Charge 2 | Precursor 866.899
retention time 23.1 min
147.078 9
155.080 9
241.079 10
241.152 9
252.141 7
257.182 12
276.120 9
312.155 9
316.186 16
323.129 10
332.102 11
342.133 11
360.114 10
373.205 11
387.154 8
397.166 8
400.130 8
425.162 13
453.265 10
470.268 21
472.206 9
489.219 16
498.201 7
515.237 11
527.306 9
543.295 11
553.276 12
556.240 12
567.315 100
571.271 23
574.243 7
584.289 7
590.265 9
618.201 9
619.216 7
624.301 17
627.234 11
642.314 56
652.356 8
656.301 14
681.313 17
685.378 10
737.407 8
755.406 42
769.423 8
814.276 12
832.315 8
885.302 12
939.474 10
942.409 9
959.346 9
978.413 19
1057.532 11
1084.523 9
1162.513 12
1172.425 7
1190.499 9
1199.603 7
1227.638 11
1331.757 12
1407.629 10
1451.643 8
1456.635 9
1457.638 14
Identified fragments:
b6 642.31
b7 755.41
b5 571.27
y8 978.41
b6-H2O 624.30
b13 1457.64
b12-NH3++ 656.30
b5-H2O 553.28
y10 1162.51
y1 147.08
y2 276.12
b10 1084.52
b4 472.21
y3-H2O 387.15
b7-H2O 737.41
b11 1199.60
Peptide matches:
1. [Acetyl]-ADDKVAILTDDEEEQ, probability 98%
Mods: acetylation on the N-terminus
Chemical formula: C71H113N17O33
Calculated monoisotopic mass: 1731.7687 Da
Share of listed intensity explained: 32%
Precursor neutral mass: 1731.783 Da
Order not shown by the fragments: A1-K4, L8-D10

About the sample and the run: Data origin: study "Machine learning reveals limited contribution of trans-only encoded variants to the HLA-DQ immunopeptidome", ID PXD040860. Taxon: Homo sapiens. Experimental condition: run type: fraction series; strain: IHW09031; material: HLA-homozygous B lymphoblastoid cells; medium: RPMI with 15% fetal bovine serum and sodium pyruvate; extract: HLA-DQ-bound peptides (SPVL3 antibody affinity eluate); fraction: RP-HPLC fraction 20. The peptides went into the measurement without being digested by a protease. MS/MS acquired on TripleTOF 5600.